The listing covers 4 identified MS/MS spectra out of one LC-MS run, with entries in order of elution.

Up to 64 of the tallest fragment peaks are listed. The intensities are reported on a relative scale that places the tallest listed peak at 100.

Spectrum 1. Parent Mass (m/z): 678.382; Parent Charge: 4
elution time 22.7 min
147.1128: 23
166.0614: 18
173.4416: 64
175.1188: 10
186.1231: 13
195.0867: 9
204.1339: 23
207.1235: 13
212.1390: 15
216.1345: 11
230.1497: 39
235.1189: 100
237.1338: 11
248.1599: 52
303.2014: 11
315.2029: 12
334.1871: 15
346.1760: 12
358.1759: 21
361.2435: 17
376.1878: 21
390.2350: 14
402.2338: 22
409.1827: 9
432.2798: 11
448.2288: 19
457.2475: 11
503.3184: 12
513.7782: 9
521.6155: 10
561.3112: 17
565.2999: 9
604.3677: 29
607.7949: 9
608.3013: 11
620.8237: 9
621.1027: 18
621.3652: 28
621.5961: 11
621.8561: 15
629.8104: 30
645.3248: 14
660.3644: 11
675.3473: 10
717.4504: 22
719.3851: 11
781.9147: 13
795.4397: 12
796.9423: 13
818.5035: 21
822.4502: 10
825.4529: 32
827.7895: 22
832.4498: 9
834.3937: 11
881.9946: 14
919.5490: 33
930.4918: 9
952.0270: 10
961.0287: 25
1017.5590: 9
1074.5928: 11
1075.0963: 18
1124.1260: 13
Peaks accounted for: y1 at 147.1128, int GK at 186.1231, int GH at 195.0867, int PH-CO at 207.1235, b2-H2O at 212.1390, b2 at 230.1497, int PH at 235.1189, int HV at 237.1338, y2 at 248.1599, int PHV at 334.1871, y3 at 361.2435, int GHVD at 409.1827, y4 at 432.2798, int PHVN at 448.2288, y5 at 503.3184, int PHVNI at 561.3112, y6 at 604.3677, y12^2+ at 621.3652, y7 at 717.4504, y23^3+ at 795.4397, y15^2+ at 796.9423, y8 at 818.5035, y16^2+ at 825.4529, y24^3+ at 827.7895, y17^2+ at 881.9946, y9 at 919.5490, y19-H2O^2+ at 952.0270, y19^2+ at 961.0287, y21^2+ at 1074.5928, y21^2+ isotope at 1075.0963, y22^2+ at 1124.1260
Candidate peptides:
- TKPHVNIGTIGHVDHGKTTLTAAITK (99%)
Bonds covered: 18 of 25
Protein's organism: Clostridioides difficile
Precursor neutral mass: 2709.499 Da
Residues whose order the peaks leave open: T1-K2, N6-I7, G8-T9, H12-D14, H15-K17

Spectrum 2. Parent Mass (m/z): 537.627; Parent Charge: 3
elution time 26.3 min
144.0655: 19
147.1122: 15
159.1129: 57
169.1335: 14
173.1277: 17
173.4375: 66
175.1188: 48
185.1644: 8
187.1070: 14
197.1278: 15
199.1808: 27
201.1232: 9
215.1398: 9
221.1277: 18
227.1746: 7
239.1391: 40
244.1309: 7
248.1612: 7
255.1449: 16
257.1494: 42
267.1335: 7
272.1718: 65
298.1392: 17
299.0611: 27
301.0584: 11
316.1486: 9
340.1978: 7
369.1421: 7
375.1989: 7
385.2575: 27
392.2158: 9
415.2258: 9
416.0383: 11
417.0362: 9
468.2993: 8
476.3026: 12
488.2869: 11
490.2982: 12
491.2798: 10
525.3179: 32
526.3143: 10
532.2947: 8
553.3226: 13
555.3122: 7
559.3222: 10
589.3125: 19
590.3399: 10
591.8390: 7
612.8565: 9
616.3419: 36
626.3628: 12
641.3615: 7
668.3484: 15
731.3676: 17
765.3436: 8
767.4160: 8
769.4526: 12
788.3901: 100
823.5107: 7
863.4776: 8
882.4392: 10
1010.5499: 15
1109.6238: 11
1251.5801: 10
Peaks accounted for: y1 at 147.1122, a2 at 159.1129, b2 at 187.1070, y2 at 248.1612, y10^2+ at 555.3122, y8 at 863.4776, y9 at 1010.5499, y10 at 1109.6238
Candidate peptides:
- SVDTVVFDKTGTLTK (90%)
Bonds covered: 6 of 14
Protein's organism: Clostridioides difficile
Precursor neutral mass: 1609.859 Da
Residues whose order the peaks leave open: S1-V2, D3-V5, D8-L13

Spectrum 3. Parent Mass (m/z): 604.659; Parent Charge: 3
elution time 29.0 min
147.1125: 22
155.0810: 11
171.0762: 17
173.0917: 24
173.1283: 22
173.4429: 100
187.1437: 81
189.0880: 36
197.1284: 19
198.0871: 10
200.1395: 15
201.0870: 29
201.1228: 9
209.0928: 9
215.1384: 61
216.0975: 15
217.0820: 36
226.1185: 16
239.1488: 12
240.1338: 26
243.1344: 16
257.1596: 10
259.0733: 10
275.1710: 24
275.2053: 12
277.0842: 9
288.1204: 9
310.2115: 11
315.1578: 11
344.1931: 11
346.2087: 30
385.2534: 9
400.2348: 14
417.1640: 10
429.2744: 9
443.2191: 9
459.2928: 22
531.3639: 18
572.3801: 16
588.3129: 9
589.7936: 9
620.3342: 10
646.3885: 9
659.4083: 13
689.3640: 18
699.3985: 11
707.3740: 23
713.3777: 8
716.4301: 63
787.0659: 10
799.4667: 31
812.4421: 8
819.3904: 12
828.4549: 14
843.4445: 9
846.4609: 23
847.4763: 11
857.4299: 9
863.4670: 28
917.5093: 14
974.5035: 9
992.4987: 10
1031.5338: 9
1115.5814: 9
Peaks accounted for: y1 at 147.1125, y2-H2O at 200.1395, y2-NH3 at 201.1228, b2-NH3 at 226.1185, y3-H2O at 257.1596, y3 at 275.1710, b3 at 344.1931, y4 at 346.2087, y5 at 459.2928, y6 at 572.3801, b5 at 620.3342, y7 at 659.4083, b6-H2O at 689.3640, y8-NH3 at 699.3985, b6 at 707.3740, y8 at 716.4301, y9-CH4SO at 799.4667, y9 at 863.4670, y10-H2O at 974.5035, y10 at 992.4987
Candidate peptides:
- NKTLYSLEM[+15.9949]GSLLAGAK (99%)
Bonds covered: 12 of 16
Protein's organism: Clostridioides difficile
Precursor neutral mass: 1810.955 Da
Residues whose order the peaks leave open: N1-T3, L4-Y5, G15-A16

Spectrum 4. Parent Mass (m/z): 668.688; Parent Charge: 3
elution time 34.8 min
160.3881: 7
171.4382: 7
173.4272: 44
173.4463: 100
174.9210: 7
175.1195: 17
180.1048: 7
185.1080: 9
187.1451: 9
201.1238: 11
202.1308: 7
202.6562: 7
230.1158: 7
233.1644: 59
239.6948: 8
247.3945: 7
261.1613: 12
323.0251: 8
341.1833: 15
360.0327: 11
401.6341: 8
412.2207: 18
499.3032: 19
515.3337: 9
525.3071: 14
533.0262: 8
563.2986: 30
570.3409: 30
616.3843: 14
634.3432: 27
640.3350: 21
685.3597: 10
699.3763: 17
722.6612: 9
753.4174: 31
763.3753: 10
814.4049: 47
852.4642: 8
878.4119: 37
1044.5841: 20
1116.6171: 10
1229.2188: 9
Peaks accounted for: y1 at 175.1195, a2 at 233.1644, b2 at 261.1613, int PDK at 341.1833, int PDKA at 412.2207, y5-CH4SO at 499.3032, int PDKAI at 525.3071, y5 at 563.2986, y6-CH4SO at 570.3409, y6 at 634.3432, int PDKAID at 640.3350, y7 at 763.3753, y8-CH4SO at 814.4049, y8 at 878.4119
Candidate peptides:
- FLPDKAIDLIDEAGAM[+15.9949]IR (90%)
Bonds covered: 6 of 17
Protein's organism: Clostridioides difficile
Precursor neutral mass: 2003.042 Da
Residues whose order the peaks leave open: F1-L2, P3-I10, G14-I17

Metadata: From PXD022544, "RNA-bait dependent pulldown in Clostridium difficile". Taxonomy: Clostridioides difficile 630. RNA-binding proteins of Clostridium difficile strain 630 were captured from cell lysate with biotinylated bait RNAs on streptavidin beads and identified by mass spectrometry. Bait RNAs coupled to adaptor-biotin streptavidin Dynabeads M-270; lysate applied, washed, eluted with LDS sample buffer; LC-MS/MS on Orbitrap Fusion. Conditions of this sample: strain: 630; material: cell lysate; extract: RNA-bait pull-down eluate (streptavidin beads). The digestion used trypsin. Instrument = Orbitrap Fusion; fragmentation = HCD.